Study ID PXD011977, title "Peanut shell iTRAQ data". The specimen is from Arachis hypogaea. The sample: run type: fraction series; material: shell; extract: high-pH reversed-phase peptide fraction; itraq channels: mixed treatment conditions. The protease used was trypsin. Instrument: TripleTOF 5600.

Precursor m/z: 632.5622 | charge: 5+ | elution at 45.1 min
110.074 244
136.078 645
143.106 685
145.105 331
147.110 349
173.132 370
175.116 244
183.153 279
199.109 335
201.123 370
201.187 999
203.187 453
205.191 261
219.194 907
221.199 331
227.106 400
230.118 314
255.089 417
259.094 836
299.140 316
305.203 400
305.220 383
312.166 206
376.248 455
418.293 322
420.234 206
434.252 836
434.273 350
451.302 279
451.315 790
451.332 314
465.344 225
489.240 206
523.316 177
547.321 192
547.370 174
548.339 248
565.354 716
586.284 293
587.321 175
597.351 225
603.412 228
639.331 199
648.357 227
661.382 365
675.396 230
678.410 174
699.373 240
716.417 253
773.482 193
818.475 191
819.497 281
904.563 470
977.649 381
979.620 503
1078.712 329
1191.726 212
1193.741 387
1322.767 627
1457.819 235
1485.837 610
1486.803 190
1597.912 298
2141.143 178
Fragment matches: 451.315 -> y1 +K(+304.21) | 565.354 -> y2 +N | 434.252 -> b1 +(+304.21)-E | 979.620 -> b3 +IK(+304.21) | 1078.712 -> b4 +V | 1193.741 -> b5 +D | 1322.767 -> b6 +E | 1485.837 -> b7 +Y | 548.339 -> y2-NH3 | 136.078 -> Y immonium
Ranking:
1) (+304.21)-EIK(+304.21)VDEYITQSLNLPEINK(+304.21) (0.90)
Modifications: an iTRAQ 8-plex tag on the N-terminus, an iTRAQ 8-plex tag on K3 and an iTRAQ 8-plex tag on K19 | Chemical formula: C121[13C]21H236N33[15N]3O43 | Share of listed intensity explained: 24% | Cleavages seen: 8 of 18 | Protein match: S-(hydroxymethyl)glutathione dehydrogenase (Ahy_B02g058895, A0A445AFM7) | Neutral mass: 3157.775 Da